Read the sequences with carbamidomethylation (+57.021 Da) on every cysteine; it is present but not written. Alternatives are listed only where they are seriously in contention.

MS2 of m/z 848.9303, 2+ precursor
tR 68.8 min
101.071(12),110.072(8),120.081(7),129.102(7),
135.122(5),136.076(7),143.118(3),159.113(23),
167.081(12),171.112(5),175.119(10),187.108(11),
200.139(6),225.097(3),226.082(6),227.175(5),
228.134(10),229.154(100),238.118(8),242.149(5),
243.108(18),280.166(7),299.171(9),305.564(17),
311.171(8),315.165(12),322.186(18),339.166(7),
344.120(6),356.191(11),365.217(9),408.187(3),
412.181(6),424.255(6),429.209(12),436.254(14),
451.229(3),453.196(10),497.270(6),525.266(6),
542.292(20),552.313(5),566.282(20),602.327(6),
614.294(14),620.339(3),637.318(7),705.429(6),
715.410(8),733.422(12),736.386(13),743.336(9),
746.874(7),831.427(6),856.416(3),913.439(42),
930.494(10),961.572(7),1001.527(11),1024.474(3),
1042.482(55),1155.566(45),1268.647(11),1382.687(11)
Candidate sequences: {"SVQNLIEGLEYEFR": 0.99}
PTMs: none
Monoisotopic mass: 1695.8468 Da
Mass error: -0.4 ppm
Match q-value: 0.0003
Taxon: Mus musculus
Neutral mass: 1695.846 Da
Termini: one end was not made by the enzyme
Residues the ladder does not order: S1-V2
Fragment matches: {"immonium Q": 101.071, "immonium F": 120.081, "immonium Y": 136.076, "internal GL-CO": 143.118, "a2": 159.113, "internal GL": 171.112, "y1": 175.119, "b2": 187.108, "internal VQ-CO": 200.139, "internal LI": 227.175, "internal VQ": 228.134, "internal QN": 243.108, "b3": 315.165, "y2": 322.186, "internal QNL": 356.191, "b4-NH3": 412.181, "b4": 429.209, "y3": 451.229, "b5-NH3": 525.266, "b5": 542.292, "y4": 614.294, "y5": 743.336, "y12-H2O^2": 746.874, "y6": 856.416, "y7": 913.439, "y8-H2O": 1024.474, "y8": 1042.482, "y9": 1155.566, "y10": 1268.647, "y11": 1382.687}

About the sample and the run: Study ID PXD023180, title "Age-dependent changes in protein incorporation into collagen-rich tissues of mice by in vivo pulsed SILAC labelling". Sample origin: Mus musculus. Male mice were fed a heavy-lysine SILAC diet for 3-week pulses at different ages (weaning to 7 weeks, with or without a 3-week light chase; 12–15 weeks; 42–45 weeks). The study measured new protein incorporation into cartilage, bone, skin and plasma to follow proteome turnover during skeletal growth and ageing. Experimental condition: treatment: pulsed SILAC heavy lysine diet. Digestion was done with trypsin. For these spectra the fragmentation method was HCD.